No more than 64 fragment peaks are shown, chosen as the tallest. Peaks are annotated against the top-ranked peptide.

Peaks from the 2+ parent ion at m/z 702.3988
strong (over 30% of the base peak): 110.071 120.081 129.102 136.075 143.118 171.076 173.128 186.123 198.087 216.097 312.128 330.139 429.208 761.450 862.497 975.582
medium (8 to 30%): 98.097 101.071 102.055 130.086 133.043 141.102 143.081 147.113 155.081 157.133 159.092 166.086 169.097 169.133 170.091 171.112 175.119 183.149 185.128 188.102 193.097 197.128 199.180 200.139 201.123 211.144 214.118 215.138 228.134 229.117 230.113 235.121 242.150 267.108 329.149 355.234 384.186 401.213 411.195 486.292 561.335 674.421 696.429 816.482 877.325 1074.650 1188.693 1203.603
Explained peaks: 175.119 (y1), 561.335 (y5), 674.421 (y6), 761.450 (y7), 862.497 (y8), 975.582 (y9), 1074.650 (y10), 1188.693 (y11), 216.097 (b2), 330.139 (b3), 429.208 (b4), 198.087 (b2-18), 312.128 (b3-18), 411.195 (b4-18), 188.102 (a2), 401.213 (a4)
Top candidate: [+57.0215]-GTNVITSLSSVLR (leaning)

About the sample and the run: Runs compare knockout and wild-type samples across two acquisition batches. The later batch pairs liver and lung samples from individual knockout and wild-type animals; the earlier batch splits samples into H and L groups. Sample conditions: material: liver. Enzyme used for proteolysis: trypsin. Spectra were acquired by HCD fragmentation.